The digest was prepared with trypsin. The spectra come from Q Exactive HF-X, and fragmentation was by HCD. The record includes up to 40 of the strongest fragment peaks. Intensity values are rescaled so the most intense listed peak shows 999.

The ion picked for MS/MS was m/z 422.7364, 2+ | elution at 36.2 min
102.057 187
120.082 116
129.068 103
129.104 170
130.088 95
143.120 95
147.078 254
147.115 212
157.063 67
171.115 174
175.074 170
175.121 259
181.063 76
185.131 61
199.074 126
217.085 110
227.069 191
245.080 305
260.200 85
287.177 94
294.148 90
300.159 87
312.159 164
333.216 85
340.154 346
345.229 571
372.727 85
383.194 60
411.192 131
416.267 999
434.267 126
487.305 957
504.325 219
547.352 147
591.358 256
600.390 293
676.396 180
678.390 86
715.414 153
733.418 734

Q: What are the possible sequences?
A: EDLAAGIR
ID confidence: very strong

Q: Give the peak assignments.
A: 175.121 = y1 | 345.229 = y3 | 416.267 = y4 | 487.305 = y5 | 600.390 = y6 | 715.414 = y7 | 245.080 = b2 | 227.069 = b2-H2O | 340.154 = b3-H2O | 411.192 = b4-H2O | 102.057 = a1 | 217.085 = a2 | 129.068 = int AG | 143.120 = int GI-CO | 171.115 = int GI | 185.131 = int LA | 300.159 = int DLA

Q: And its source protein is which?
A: GatB/YqeY domain-containing protein (KII88_07645, A0AB35G0Q6, Leuconostoc gelidum), residues 73 to 80; number of other genes with the same peptide: 1.